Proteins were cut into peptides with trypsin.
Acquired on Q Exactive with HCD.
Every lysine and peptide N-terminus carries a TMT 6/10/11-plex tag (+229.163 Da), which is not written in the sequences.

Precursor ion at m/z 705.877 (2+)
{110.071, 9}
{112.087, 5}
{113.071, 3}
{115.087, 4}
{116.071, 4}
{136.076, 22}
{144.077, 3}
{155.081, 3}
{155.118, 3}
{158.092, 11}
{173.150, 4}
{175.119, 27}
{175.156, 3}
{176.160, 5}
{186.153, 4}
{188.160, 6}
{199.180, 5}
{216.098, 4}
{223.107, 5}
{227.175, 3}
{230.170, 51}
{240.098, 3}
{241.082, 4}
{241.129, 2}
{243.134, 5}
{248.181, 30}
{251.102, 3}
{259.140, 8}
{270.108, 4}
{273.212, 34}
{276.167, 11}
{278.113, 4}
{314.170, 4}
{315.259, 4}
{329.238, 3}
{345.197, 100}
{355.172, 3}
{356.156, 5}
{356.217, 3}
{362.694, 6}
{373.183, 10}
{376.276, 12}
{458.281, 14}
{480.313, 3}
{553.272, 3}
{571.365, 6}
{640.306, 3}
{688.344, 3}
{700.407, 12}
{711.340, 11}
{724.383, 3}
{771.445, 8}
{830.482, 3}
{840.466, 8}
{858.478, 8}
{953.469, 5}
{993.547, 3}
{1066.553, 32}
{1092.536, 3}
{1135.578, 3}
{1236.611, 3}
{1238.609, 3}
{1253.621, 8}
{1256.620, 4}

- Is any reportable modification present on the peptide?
  Modified: yes (deamidation on N1).

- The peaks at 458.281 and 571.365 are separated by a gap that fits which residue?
  Gap of 113.084 observed, consistent with residue mass 113.084 for leucine or isoleucine (L/I).

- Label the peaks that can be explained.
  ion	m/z
y1+ +R	175.119
y2+ +T	276.167
y4+ +YN	553.272
y5+ +S	640.306
y6+ +A	711.340
y8+ +LE	953.469
y9+ +I	1066.553
b1+ +N[+0.9840]	345.197
b2+ +I	458.281
b3+ +L	571.365
b4+ +E	700.407
b5+ +A	771.445
b6+ +S	858.478
b8+ +YN	1135.578
y1-NH3+	158.092
y2-NH3+	259.140
y3-NH3+	373.183
b6-H2O+	840.466
a6+	830.482
internal IL-CO	199.180
internal NT	216.098
internal SY-CO	223.107
internal IL	227.175
internal LE	243.134
internal SY	251.102
internal YN	278.113
internal LEA	314.170
internal ILE	356.217
imm. R-NH3	112.087
imm. Y	136.076
tag ion	230.170

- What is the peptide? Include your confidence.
  N[+0.9840]ILEASYNTR [confident, 99%]

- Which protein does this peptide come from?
  Convicilin (CVCB, P13919, Pisum sativum), residues 345 to 354; it is shared, with other genes numbering 1.

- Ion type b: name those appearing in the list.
  b1, b2, b3, b4, b5, b6 and b8.

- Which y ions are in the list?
  y1, y2, y4, y5, y6, y8 and y9.

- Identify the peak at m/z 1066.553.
  m/z 1066.553 is assigned as y9+, that is, the last 9 residues (ILEASYNTR), charge 1+.